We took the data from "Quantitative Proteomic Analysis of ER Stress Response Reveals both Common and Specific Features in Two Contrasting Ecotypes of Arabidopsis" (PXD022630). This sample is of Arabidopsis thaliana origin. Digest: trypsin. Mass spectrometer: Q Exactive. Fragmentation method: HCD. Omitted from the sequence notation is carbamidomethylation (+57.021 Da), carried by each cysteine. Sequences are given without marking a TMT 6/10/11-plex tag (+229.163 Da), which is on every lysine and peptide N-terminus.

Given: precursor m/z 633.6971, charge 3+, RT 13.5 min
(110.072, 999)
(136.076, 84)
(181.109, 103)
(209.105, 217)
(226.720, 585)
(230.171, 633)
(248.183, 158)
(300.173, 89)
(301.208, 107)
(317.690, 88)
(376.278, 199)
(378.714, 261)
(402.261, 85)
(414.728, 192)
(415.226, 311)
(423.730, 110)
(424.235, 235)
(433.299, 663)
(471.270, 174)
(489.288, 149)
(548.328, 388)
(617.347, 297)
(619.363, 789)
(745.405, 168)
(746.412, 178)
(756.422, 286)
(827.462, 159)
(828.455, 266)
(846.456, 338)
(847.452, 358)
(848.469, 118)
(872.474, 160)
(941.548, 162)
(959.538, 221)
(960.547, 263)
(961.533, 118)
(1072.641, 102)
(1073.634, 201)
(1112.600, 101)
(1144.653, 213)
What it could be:
1) ATSQQTLLAHADGK, probable
PTMs: only the fixed ones
Chemical formula: C76[13C]8H141N21[15N]2O26
Monoisotopic mass: 1898.0627 Da
Mass error: +3.6 ppm
Share of listed intensity explained: 68%
Backbone bonds with an ion: 13 of 13
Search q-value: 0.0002
Stretches of unproven order: none
What each peak is:
m/z 110.072: imm H
m/z 181.109: internal AH-CO
m/z 209.105: internal AH
m/z 230.171: whole tag
m/z 301.208: b1
m/z 376.278: y1
m/z 378.714: y5++
m/z 402.261: b2
m/z 433.299: y2
m/z 489.288: b3
m/z 548.328: y3
m/z 617.347: b4
m/z 619.363: y4
m/z 745.405: b5
m/z 756.422: y5
m/z 827.462: y6
m/z 828.455: b6-H2O
m/z 846.456: b6
m/z 847.452: b6 isotope
m/z 848.469: b6 2nd isotope
m/z 959.538: b7
m/z 960.547: b7 isotope